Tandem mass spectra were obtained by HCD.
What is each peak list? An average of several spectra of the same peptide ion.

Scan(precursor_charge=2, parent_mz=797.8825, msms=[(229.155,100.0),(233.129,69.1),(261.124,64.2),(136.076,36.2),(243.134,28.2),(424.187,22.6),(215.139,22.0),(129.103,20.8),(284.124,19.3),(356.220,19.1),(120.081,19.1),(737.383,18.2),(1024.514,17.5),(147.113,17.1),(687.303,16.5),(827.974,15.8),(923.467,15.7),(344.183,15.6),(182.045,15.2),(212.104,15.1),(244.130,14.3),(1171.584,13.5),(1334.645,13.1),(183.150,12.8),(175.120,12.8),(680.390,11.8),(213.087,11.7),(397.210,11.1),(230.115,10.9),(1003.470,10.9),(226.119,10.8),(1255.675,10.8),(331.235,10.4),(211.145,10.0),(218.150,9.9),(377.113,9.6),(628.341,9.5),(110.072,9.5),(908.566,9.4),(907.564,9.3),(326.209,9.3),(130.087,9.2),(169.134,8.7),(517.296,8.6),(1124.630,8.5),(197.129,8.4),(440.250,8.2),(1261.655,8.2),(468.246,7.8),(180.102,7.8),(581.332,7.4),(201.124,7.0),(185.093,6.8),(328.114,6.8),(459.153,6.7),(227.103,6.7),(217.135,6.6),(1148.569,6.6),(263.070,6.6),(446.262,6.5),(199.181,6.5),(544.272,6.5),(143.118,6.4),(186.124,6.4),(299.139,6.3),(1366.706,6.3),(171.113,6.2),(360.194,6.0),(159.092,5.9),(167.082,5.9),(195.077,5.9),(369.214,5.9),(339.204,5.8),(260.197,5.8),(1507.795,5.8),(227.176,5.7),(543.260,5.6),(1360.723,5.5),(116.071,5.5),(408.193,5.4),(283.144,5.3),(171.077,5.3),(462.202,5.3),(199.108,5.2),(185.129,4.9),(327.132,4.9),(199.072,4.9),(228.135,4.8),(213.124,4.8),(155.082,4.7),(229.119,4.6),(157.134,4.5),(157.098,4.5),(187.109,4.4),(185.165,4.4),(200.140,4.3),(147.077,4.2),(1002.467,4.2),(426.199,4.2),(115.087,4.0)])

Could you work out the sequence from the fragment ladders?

The uncharged mass of the precursor at m/z 797.8825 (2+) is 1593.750 Da.

y series, reading in from the C-terminus, initial value water plus a proton (19.018):
y1 147.113: +128.095 = K
y2 218.150: +71.037 = A
y3 331.235: +113.085 = L/I
y4 446.262: +115.027 = D
y5 517.296: +71.034 = A
y7 737.383: +220.087 = a gap consistent with G + Y
y8 923.467: +186.084 = W
y9 1024.514: +101.047 = T
y10 1171.584: +147.070 = F
y11 1334.645: +163.061 = Y
From the last y ion to the whole peptide (MH+): 260.11 = a gap consistent with L/I + M(+15.99), or P + Y

b fragments, read from the N-terminus, starting with one proton (1.007):
b2 261.124: +260.117 = a gap consistent with L/I + M(+15.99), or P + Y
b3 424.187: +163.063 = Y

Result: (260.117 Da)YFTW(220.087 Da)ADLAK, incomplete where a mass is shown. L = Leu or Ile.

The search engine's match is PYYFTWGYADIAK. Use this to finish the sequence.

PY accounts for the 260.117 gap (calc. 260.116).
GY accounts for the 220.087 gap (calc. 220.085).
The whole peptide comes to 1593.750 Da, against 1593.750 measured.

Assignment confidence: 0.99
Assignments:
* 147.113 = y1
* 218.150 = y2
* 331.235 = y3
* 446.262 = y4
* 517.296 = y5
* 737.383 = y7
* 923.467 = y8
* 1024.514 = y9
* 1171.584 = y10
* 1334.645 = y11
* 261.124 = b2
* 424.187 = b3
* 129.103 = y1-H2O
* 130.087 = y1-NH3
* 200.140 = y2-H2O
* 201.124 = y2-NH3
* 360.194 = y7-H2O++
* 233.129 = a2
* 120.081 = imm F
* 136.076 = imm Y
* 159.092 = imm W